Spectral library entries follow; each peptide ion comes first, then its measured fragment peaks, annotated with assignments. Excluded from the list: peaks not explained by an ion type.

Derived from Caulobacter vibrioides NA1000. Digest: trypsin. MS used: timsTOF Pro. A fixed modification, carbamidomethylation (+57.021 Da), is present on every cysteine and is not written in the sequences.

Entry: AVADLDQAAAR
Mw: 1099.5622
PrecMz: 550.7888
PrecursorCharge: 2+
#Product m/z,Height,assignment
242.148,3,b3
286.139,2,int(VAD)
316.158,2,y6^2
317.197,3,y3
357.174,9,b4
372.703,5,y7^2
388.229,15,y4
415.181,3,int(ADLD)
456.726,3,y9-H2O^2
465.735,3,y9^2
499.261,6,y5-NH3
515.263,2,y10^2
515.768,2,y10^2 13C
516.289,32,y5
542.274,3,precursor-NH3^2
585.297,1,b6
614.282,4,y6-NH3
631.314,68,y6
727.371,3,y7-NH3
744.401,39,y7
766.373,2,b8-H2O
842.398,2,y8-NH3
859.425,56,y8
930.459,100,y9
Posterior probability: 0.99

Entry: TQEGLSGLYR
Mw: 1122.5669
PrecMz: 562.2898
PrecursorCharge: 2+
#Product m/z,Height,assignment
230.112,14,b2
258.111,2,int(QE)
321.152,1,y2-NH3
331.158,1,a3
338.182,5,y2
341.142,4,b3-H2O
359.156,13,b3
371.230,1,int(LSGL)
398.172,2,b4-H2O
399.150,4,b4-NH3
416.175,7,b4
451.265,4,y3
501.265,5,a5
508.286,20,y4
511.254,4,b5-H2O
511.764,10,y9^2
512.229,2,b5-NH3
529.264,4,b5
553.776,12,precursor-NH3^2
595.319,60,y5
616.295,2,b6
708.407,21,y6
765.426,80,y7
876.467,9,y8-H2O
894.471,100,y8
1004.524,19,y9-H2O
1005.503,7,y9-NH3
1022.513,1,y9
Posterior probability: 0.99

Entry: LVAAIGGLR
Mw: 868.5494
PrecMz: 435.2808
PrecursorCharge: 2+
#Product m/z,Height,assignment
242.152,2,int(VAA)
271.175,1,y2-NH3
284.199,2,b3
327.239,2,a4
355.232,5,b4
385.220,2,y4-NH3
402.248,23,y4
515.331,14,y5
586.368,32,y6
657.402,100,y7
756.469,5,y8
Posterior probability: 0.99

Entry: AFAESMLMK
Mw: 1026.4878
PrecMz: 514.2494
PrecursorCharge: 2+
#Product m/z,Height,assignment
461.203,3,int(ESML)
522.274,15,y4
609.304,49,y5
738.349,49,y6
792.364,15,y7-NH3
809.388,100,y7
956.457,4,y8
Posterior probability: 0.99

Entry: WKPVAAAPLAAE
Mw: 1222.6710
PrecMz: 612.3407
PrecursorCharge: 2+
#Product m/z,Height,assignment
219.098,12,y2
282.180,6,int(APL)
298.152,5,b2-NH3
325.223,8,int(KPV)
353.216,12,int(AAPL)
362.709,16,b7^2
396.259,3,int(KPVA)
410.240,11,int(PVAAA)
467.779,10,b9^2
482.264,3,y5-H2O
500.270,38,y5
507.293,3,int(PVAAAP)
511.304,5,b4
530.312,3,b11-NH3^2
538.808,8,b11^2
553.298,3,y6-H2O
571.312,12,y6
582.336,8,b5
625.378,4,a6
636.348,5,b6-NH3
653.374,12,b6
696.423,3,a7
707.385,7,b7-NH3
724.414,77,b7
821.470,24,b8
891.495,4,y10-H2O
906.559,17,a9
909.501,24,y10
934.556,28,b9
977.598,13,a10
1005.586,100,b10
1076.630,19,b11
1223.682,16,precursor
Posterior probability: 0.99

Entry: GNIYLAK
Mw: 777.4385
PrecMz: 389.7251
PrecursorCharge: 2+
#Product m/z,Height,assignment
218.146,23,y2
285.154,8,b3
331.231,68,y3
430.215,5,b4-H2O
448.217,8,b4
494.298,100,y4
607.382,51,y5
Posterior probability: 0.90